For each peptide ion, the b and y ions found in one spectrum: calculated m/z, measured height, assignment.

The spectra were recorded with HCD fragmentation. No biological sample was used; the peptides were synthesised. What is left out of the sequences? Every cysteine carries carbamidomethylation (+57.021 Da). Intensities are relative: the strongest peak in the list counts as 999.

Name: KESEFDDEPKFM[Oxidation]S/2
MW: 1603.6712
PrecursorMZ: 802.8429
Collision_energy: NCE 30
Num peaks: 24
253.085 350 y2
258.145 160 b2
345.177 100 b3
400.154 330 y3
474.219 120 b4
528.249 100 y4
603.270 70 b10^2
621.288 120 b5
625.301 999 y5
676.804 280 b11^2
736.315 370 b6
750.322 230 b12^2
754.344 160 y6
851.342 410 b7
869.371 160 y7
980.384 659 b8
984.398 130 y8
1077.437 90 b9
1131.466 160 y9
1205.532 250 b10
1260.509 60 y10
1347.541 160 y11
1352.600 40 b11
1476.583 40 y12

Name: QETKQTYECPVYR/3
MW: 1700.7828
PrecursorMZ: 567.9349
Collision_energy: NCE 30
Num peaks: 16
175.119 80 y1
258.108 30 b2
267.655 170 y4^2
338.182 80 y2
347.671 110 y5^2
437.251 80 y3
487.251 30 b4
504.735 30 b8^2
534.303 999 y4
672.324 30 y10^2
694.334 400 y5
722.848 80 y11^2
823.377 310 y6
986.440 80 y7
1008.463 30 b8
1087.488 60 y8

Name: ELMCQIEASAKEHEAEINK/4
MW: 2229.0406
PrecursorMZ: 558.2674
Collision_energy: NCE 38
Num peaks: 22
131.081 50 y2^2
147.113 539 y1
243.134 579 b2
261.156 999 y2
374.240 390 y3
420.714 130 y7^2
503.282 170 y4
534.205 50 b4
549.283 230 y9^2
574.320 400 y5
584.801 170 y10^2
628.318 370 y11^2
662.264 50 b5
663.836 579 y12^2
695.319 40 b18^3
703.362 300 y6
728.357 500 y13^2
784.899 320 y14^2
840.421 589 y7
969.464 290 y8
1097.559 180 y9
1168.596 110 y10

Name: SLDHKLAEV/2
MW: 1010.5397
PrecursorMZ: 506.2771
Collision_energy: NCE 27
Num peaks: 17
118.086 430 y1
201.123 390 b2
247.129 110 y2
316.150 120 b3
318.166 60 y3
348.706 140 y6^2
383.216 140 b7^2
406.219 519 y7^2
447.738 999 b8^2
453.209 110 b4
462.761 180 y8^2
559.345 170 y5
581.304 110 b5
696.404 360 y6
765.425 430 b7
811.431 849 y7
894.468 330 b8

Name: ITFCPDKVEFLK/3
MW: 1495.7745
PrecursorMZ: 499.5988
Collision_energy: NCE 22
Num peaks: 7
147.113 20 y1
215.139 170 b2
488.279 50 y8^2
568.294 100 y9^2
641.829 889 y10^2
692.352 999 y11^2
975.551 80 y8

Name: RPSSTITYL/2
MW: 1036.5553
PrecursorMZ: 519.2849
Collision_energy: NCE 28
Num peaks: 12
132.102 240 y1
254.161 10 b2
295.165 450 y2
321.682 10 b6^2
372.206 140 b7^2
396.213 30 y3
428.225 20 b4
453.738 60 b8^2
529.273 140 b5
642.357 380 b6
743.405 999 b7
906.468 450 b8

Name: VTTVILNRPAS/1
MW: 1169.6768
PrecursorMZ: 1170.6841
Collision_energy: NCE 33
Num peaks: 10
201.123 140 b2
274.140 430 y3
302.171 200 b3
401.239 719 b4
430.241 230 y4
514.324 430 b5
544.284 100 y5
657.368 120 y6
897.552 999 b8
1065.641 280 b10

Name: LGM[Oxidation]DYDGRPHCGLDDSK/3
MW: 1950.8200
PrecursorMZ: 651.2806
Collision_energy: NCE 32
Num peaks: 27
147.113 190 y1
171.113 200 b2
234.145 999 y2
318.148 70 b3
349.172 220 y3
433.175 90 b4
462.698 10 b8^2
464.199 90 y4
514.727 70 y9^2
577.283 20 y5
596.238 20 b5
621.288 569 y11^2
634.304 130 y6
678.802 430 y12^2
688.280 30 b12^2
711.265 30 b6
760.333 529 y13^2
794.335 120 y7
802.335 40 b14^2
817.847 739 y14^2
859.849 280 b15^2
891.365 140 y15^2
919.875 519 y16^2
924.388 50 b8
931.394 20 y8
1028.447 110 y9
1241.569 40 y11

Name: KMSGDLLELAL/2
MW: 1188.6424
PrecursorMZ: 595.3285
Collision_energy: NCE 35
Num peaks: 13
132.102 380 y1
203.139 480 y2
260.143 10 b2
316.223 30 y3
347.175 20 b3
437.721 80 b8^2
494.263 10 b9^2
519.223 70 b5
632.307 290 b6
745.391 300 b7
874.434 999 b8
987.518 280 b9
1058.555 80 b10

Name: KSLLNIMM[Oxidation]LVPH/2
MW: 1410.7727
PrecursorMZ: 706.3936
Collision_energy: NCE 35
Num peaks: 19
156.077 360 y1
216.134 20 b2
253.130 999 y2
329.218 30 b3
352.198 30 y3
400.739 20 b7^2
442.302 40 b4
474.256 40 b8^2
556.345 20 b5
612.317 10 y5
669.429 60 b6
743.358 30 y6
800.470 60 b7
856.442 10 y7
947.505 70 b8
970.485 20 y8
1060.589 90 b9
1083.569 10 y9
1159.658 100 b10

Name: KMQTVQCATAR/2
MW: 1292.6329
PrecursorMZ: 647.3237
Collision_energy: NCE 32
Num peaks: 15
175.119 289 y1
246.156 78 y2
260.143 155 b2
347.204 111 y3
388.201 133 b3
418.241 78 y4
489.249 78 b4
524.749 111 b9^2
578.271 278 y5
588.317 100 b5
706.330 588 y6
805.398 355 y7
906.446 910 y8
1034.505 999 y9
1165.545 788 y10

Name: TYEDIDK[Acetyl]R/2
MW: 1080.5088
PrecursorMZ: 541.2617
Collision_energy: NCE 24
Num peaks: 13
175.119 20 y1
265.118 410 b2
345.224 100 y2
394.161 80 b3
409.206 20 y6^2
460.251 190 y3
490.738 90 y7^2
509.188 70 b4
573.336 120 y4
622.272 20 b5
688.362 380 y5
817.405 999 y6
980.468 30 y7